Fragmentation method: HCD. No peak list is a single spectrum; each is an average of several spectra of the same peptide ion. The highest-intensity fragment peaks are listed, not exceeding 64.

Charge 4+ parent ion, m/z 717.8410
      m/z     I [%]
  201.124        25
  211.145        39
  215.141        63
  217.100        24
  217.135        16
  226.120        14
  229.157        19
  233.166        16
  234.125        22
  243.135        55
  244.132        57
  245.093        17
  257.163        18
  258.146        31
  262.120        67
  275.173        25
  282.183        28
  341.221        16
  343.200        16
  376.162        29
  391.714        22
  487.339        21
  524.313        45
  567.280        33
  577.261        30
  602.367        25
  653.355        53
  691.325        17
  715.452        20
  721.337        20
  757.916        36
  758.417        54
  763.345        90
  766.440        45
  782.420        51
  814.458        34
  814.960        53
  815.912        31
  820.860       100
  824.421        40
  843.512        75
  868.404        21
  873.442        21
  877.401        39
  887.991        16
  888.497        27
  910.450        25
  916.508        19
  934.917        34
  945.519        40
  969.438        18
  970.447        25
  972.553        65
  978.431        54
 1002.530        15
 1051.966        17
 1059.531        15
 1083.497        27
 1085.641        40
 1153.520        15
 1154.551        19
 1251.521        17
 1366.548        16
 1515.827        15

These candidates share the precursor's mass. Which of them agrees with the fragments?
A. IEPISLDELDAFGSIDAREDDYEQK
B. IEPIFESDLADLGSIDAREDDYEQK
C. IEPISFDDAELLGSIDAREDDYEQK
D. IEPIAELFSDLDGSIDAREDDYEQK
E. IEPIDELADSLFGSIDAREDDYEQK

The answer is D, IEPIAELFSDLDGSIDAREDDYEQK. Matched b and y ion counts: 7 for A, 9 for B, 7 for C, 15 for D and 8 for E.

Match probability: 99%
Explained peaks: 275.173 = y2 +QK | 567.280 = y4 +YE | 1153.520 = y9 | 577.261 = y9++ | 691.325 = y11++ +ID | 763.345 = y13++ +GS | 820.860 = y14++ +D | 877.401 = y15++ +L | 934.917 = y16++ +D | 978.431 = y17++ +S | 1051.966 = y18++ +F | 243.135 = b2 +IE | 524.313 = b5 +PIA | 653.355 = b6 +E | 766.440 = b7 +L | 257.163 = y2-H2O | 258.146 = y2-NH3 | 1251.521 = y10-NH3 | 868.404 = y15-H2O++ | 215.141 = a2 | 282.183 = PIA internal